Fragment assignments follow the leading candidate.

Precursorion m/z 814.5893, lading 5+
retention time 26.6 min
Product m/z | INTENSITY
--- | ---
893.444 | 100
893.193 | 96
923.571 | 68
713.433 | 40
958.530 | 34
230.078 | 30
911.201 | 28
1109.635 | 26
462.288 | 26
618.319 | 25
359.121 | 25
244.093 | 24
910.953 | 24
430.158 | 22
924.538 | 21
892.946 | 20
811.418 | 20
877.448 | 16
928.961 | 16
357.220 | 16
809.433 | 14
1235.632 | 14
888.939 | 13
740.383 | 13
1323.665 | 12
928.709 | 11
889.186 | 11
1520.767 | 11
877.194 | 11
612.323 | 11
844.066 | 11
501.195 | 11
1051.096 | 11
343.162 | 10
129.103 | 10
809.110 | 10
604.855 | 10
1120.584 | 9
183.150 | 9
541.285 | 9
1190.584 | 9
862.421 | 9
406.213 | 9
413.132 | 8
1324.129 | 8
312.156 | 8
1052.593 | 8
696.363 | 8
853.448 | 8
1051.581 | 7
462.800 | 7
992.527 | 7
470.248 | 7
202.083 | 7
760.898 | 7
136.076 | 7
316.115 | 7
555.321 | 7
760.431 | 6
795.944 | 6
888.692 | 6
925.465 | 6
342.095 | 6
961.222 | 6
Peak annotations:
| m/z | ion |
|---|---|
| 470.248 | y4 |
| 541.285 | y5 +A |
| 612.323 | y6 +A |
| 740.383 | y7 +Q |
| 811.418 | y8 +A |
| 406.213 | y8(2+) |
| 862.421 | y17(2+) |
| 230.078 | b2 +ND |
| 359.121 | b3 +E |
| 430.158 | b4 +A |
| 501.195 | b5 +A |
| 342.095 | b3-17 |
| 413.132 | b4-17 |
| 202.083 | a2 |
| 136.076 | immonium Y |
Hits: {"NDEAAPLELRGPNYPNYAM[+15.9949]NVGHQGEYAGIAQAAHSAR": "good, 90%"}
Monoisotopic mass: 4067.8933 Da
Explained intensity: 18%
Bonds covered: 10 of 37
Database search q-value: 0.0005

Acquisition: Species in the dataset: Nitratidesulfovibrio vulgaris str. Hildenborough and Methanococcus maripaludis S2. The sample: treatment: monoculture; material: whole cells; medium: CCMA medium, anaerobic, 37 °C; time: stationary phase. Peptides were produced with trypsin as the protease. These are HCD spectra acquired on Orbitrap Exploris 480.